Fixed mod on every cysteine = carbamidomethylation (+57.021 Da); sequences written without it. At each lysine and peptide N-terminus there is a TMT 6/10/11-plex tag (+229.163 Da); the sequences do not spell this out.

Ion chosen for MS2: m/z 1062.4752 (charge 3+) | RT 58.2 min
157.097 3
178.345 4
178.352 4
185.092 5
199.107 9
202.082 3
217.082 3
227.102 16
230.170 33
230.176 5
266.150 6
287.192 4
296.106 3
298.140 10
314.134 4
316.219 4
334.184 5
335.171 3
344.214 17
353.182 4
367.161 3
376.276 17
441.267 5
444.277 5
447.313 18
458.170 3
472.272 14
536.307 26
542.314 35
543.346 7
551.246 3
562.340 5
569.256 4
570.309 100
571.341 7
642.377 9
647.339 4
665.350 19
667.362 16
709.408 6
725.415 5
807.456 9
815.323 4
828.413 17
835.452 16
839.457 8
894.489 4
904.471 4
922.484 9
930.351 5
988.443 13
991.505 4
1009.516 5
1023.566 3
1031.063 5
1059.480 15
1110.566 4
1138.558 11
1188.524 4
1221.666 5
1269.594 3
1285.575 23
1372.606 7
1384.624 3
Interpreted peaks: 376.276 -> y1+ +K; 536.307 -> y2+ +C; 665.350 -> y3+ +E; 828.413 -> y4+ +Y; 988.443 -> y5+ +C; 1059.480 -> y6+ +A; 1188.524 -> y7+ +E; 1285.575 -> y8+ +P; 1372.606 -> y9+ +S; 287.192 -> b1+ +G; 344.214 -> b2+ +G; 441.267 -> b3+ +P; 570.309 -> b4+ +E; 667.362 -> b5+ +P; 835.452 -> b7+ +PA; 922.484 -> b8+ +S; 1009.516 -> b9+ +S; 1138.558 -> b10+ +E; 1269.594 -> b11+ +M; 1384.624 -> b12+ +D; 647.339 -> y3-H2O+; 904.471 -> b8-H2O+; 991.505 -> b9-H2O+; 316.219 -> a2+; 542.314 -> a4+; 807.456 -> a7+; 894.489 -> a8+; 1110.566 -> a10+; 157.097 -> int. SP-CO; 185.092 -> int. SP; 199.107 -> int. PE-CO; 202.082 -> int. NS; 217.082 -> int. SE; 227.102 -> int. PE; 266.150 -> int. PPA; 298.140 -> int. PEA; 314.134 -> int. SPE; 353.182 -> int. PPAS; 458.170 -> int. PEAC; 569.256 -> int. PPASSE; 230.170 -> cleaved tag
Candidate sequences:
* GGPEPPASSEMDDNSLSPEACYECK | 99%
Modifications: only the fixed ones; Elemental formula: C126[13C]8H207N31[15N]2O50S3; Theoretical neutral mass: 3184.4041 Da; Matched intensity: 79%; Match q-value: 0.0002; Source protein: Fibrillin-1 (Fbn1, Q61554); Observed mass: 3184.404 Da; Residues whose order the peaks leave open: P6-A7, D13-L16

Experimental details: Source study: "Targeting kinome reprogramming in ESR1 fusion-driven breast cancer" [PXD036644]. Species in the dataset: Homo sapiens and Mus musculus. Sample details: material: patient-derived xenograft tumor; clinical group: ER-positive breast cancer; fraction: 05. The digestion used trypsin. Instrument: LTQ Orbitrap; fragmentation: HCD.